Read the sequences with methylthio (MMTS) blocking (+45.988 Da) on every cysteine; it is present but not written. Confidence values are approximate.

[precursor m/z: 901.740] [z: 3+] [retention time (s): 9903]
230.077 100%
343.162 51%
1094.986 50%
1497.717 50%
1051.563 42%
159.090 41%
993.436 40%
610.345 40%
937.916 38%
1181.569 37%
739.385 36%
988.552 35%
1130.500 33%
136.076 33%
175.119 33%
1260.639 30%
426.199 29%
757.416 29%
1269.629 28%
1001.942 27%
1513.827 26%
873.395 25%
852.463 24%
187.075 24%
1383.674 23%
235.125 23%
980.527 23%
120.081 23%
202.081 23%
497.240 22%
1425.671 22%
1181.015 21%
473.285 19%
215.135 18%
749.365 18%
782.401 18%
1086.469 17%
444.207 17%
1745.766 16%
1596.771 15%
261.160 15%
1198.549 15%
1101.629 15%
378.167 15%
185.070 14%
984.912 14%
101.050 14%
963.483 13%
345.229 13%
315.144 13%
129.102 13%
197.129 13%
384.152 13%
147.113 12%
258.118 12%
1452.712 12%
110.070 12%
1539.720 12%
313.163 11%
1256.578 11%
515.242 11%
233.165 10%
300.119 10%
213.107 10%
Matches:
* NDITAWQECVNNSMAQLEHQAVR 99%
Modifications: only the fixed ones; Chemical formula: C111H175N35O38S3; Calculated mass: 2702.1999 Da; Share of listed intensity explained: 63%; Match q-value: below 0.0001; Protein: Pre-mRNA-splicing factor SPF27 (BCAS2, A0A8V1A7U7); Taxon: Gallus gallus; Neutral mass: 2702.198 Da
Fragment annotation: 230.077 b2; 343.162 b3; 1094.986 y18 2+; 1497.717 y13; 1051.563 y9; 159.090 imm. W; 993.436 y17-NH3 2+; 610.345 y5; 937.916 y16 2+; 739.385 y6; 1130.500 y19 2+; 175.119 y1; 426.199 b4-H2O; 1269.629 y11; 1001.942 y17 2+; 873.395 y15 2+; 852.463 y7; 1383.674 y12; 980.527 y8; 202.081 a2; 497.240 b5-H2O; 1181.015 y20 2+; 473.285 y4; 749.365 y13 2+; 1086.469 y18-NH3 2+; 444.207 b4; 1745.766 y15; 1596.771 y14; 963.483 y8-NH3; 345.229 y3; 315.144 int(WQ); 110.070 imm. H; 515.242 b5

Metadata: Biological source: Gallus gallus. Recorded for this sample: strain: specific-pathogen-free White Leghorn; material: spleen; time: 4 days post-infection. Digestion protease: trypsin. Spectra from Q Exactive.